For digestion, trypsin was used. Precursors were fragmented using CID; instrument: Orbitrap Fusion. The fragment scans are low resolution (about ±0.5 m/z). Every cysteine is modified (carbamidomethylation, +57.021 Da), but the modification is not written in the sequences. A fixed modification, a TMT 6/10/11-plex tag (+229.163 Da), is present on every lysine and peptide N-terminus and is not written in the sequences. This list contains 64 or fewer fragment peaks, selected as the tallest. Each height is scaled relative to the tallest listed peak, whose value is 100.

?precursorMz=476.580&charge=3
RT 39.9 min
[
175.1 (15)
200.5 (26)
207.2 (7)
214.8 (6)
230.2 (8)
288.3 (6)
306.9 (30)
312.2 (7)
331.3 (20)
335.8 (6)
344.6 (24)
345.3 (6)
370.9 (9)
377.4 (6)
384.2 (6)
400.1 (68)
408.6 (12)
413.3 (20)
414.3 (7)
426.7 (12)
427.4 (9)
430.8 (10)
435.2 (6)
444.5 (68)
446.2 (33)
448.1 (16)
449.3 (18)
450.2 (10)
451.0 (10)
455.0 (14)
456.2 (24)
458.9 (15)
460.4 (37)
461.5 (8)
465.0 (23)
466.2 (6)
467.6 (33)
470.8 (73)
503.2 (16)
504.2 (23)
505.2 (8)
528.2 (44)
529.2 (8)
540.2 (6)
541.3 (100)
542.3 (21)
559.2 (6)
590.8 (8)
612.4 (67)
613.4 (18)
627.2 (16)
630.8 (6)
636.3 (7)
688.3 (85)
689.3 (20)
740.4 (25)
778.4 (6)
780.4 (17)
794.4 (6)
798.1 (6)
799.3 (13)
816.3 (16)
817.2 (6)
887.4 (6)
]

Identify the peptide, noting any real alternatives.
* TPLAQCDTHR (prob. 99%)

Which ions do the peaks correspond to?
ion	m/z
y1	175.1
y2	312.2
y3	413.3
y3++	207.2
y4	528.2
y5	688.3
y5++	344.6
y6	816.3
y6++	408.6
y7	887.4
y7++	444.5
b1	331.3
b3	541.3
b4	612.4
b4++	306.9
b5	740.4
b5++	370.9
b9++	627.2
y6-NH3	799.3
y7-H2O++	435.2
y9-H2O++	540.2
p-H2O+++	470.8
y3 isotope	414.3
y4 isotope	529.2
b3 isotope	542.3
b4 isotope	613.4
y5 isotope	689.3
y6 isotope	817.2

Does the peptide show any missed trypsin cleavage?
No missed cleavages.

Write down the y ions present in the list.
y1, y2, y3, y4, y5, y6 and y7.

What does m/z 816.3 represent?
The ion at m/z 816.3 is y6, corresponding to the last 6 residues (QCDTHR), charge 1+.

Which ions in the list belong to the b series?
b1, b3, b4, b5 and b9.